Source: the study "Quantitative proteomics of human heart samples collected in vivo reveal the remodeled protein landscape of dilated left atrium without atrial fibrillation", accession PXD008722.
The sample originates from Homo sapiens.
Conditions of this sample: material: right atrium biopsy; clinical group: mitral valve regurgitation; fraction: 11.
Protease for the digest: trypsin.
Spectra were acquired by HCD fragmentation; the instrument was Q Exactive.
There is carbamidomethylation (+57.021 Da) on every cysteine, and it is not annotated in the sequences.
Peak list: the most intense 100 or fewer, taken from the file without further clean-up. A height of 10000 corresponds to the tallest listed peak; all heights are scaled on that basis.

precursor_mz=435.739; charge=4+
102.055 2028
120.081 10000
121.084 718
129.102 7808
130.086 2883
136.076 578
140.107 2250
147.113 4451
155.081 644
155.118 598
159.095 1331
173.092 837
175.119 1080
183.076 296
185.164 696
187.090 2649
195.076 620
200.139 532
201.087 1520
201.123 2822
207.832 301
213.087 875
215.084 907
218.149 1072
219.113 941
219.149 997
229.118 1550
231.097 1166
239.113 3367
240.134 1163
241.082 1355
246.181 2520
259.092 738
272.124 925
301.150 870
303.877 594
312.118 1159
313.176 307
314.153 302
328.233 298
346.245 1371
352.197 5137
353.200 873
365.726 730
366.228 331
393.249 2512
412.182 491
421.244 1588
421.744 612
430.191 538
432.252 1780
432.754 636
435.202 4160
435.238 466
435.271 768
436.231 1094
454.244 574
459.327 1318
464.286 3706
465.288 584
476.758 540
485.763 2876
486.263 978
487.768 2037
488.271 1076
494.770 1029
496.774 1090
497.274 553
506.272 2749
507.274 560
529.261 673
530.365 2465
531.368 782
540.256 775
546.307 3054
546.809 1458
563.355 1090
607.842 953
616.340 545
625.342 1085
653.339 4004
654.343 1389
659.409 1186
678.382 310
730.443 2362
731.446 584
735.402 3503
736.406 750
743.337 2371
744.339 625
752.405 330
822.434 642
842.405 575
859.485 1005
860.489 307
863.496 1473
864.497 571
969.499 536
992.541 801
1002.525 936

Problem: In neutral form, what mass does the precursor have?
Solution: Taking the proton mass 1.00728 off the m/z and then multiplying by 4 gives 1738.927 Da.

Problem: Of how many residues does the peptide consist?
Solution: The peptide has 16 residues.

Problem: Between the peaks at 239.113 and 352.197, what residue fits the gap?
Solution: The interval measures 113.084 and matches leucine or isoleucine (L/I), residue mass 113.084.

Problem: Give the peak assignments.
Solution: 102.055 -> immonium E, 120.081 -> immonium F, 121.084 -> immonium F M+1, 129.102 -> y1-H2O, 130.086 -> y1-NH3, 147.113 -> y1, 155.081 -> internal PG, 173.092 -> internal Q(+0.98)A-CO, 200.139 -> y2-H2O, 201.087 -> internal Q(+0.98)A, 201.123 -> y2-NH3, 218.149 -> y2, 229.118 -> internal VE, 231.097 -> internal EQ(+0.98)-CO, 239.113 -> b2, 241.082 -> internal EQ(+0.98)-H2O, 259.092 -> internal EQ(+0.98), 272.124 -> internal AEA, 328.233 -> y3-H2O, 346.245 -> y3, 352.197 -> b3, 353.200 -> b3 M+1, 365.726 -> y7^2, 366.228 -> y7^2 M+1, 421.244 -> y8-H2O^2, 421.744 -> y8-H2O^2 M+1, 459.327 -> y4, 485.763 -> y9-H2O^2, 486.263 -> y9-H2O^2 M+1, 494.770 -> y9^2, 506.272 -> b5, 507.274 -> b5 M+1, 530.365 -> y5, 531.368 -> y5 M+1, 625.342 -> a6, 653.339 -> b6, 654.343 -> b6 M+1, 659.409 -> y6, 730.443 -> y7, 731.446 -> y7 M+1, 752.405 -> b7, 859.485 -> y8, 860.489 -> y8 M+1

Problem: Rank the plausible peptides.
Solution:
1) THLPGFVEQ(+0.98)AEALKAK, very strong

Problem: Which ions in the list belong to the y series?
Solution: y1, y2, y3, y4, y5, y6, y7, y8 and y9.

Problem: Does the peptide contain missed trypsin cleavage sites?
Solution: Number missed: 1, directly after K14.

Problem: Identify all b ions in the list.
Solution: b2, b3, b5, b6 and b7.